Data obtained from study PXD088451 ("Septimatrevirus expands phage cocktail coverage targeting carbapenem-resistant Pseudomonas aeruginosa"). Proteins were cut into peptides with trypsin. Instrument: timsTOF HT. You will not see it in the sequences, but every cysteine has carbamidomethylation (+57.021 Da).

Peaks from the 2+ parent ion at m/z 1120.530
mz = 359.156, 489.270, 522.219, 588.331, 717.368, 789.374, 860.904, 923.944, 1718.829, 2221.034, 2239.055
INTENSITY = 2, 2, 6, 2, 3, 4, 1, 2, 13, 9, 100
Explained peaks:
m/z 489.270: y4
m/z 588.331: y5 +V
m/z 717.368: y6 +E
m/z 1718.829: y15
m/z 923.944: y16²⁺ +Q
m/z 522.219: b4
m/z 789.374: b7 +PGI
m/z 359.156: TEQ internal
Peptide call: YTEQPGIW[Oxidation]NGTPYEVVQDK - 30% / YTEQPGIWNGTP[Oxidation]YEVVQDK - 5% / something else - 65%
These differ only in where the modification sits.